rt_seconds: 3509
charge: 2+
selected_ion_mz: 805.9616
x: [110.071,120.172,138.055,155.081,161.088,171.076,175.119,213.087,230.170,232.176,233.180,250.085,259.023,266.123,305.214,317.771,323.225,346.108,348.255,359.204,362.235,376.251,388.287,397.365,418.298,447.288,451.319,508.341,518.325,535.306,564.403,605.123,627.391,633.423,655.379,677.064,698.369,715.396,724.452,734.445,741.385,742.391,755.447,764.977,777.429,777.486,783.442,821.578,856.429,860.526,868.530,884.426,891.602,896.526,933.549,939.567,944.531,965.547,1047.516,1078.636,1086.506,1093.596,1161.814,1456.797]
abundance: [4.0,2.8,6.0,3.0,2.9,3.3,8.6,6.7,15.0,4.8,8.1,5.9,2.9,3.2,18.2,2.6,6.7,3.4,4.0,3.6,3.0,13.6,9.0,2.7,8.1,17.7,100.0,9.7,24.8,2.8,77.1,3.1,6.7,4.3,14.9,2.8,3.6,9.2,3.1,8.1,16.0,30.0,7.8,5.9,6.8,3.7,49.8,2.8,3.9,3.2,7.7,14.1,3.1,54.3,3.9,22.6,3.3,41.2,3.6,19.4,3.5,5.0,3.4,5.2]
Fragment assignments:
y1: 451.319
y2: 564.403
y3: 715.396
y6: 1093.596
b1: 376.251
b2: 447.288
b3: 518.325
b4: 655.379
b5: 783.442
b6: 896.526
b7: 1047.516
y3-NH3: 698.369
a1: 348.255
a4: 627.391
a5: 755.447
a6: 868.530
internal-HQ: 266.123
H immonium: 110.071
whole tag: 305.214
Top hit: (+304.21)-AAAHQLC(+47.98)LK(+304.21)
Est. probability: 0.90
Mods: a TMTpro tag on the N-terminus, trioxidation on C7 and a TMTpro tag on K9
Molecular formula: C57[13C]14H121N15[15N]4O20S
Monoisotopic mass: 1609.9107 Da
Share of listed intensity explained: 56%
Cleavages seen: 8 of 8
Organism: Homo sapiens
Neutral mass: 1609.909 Da

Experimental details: This sample is of Homo sapiens origin. Digested with trypsin. Instrument: Orbitrap Exploris 480 (fragmentation by HCD).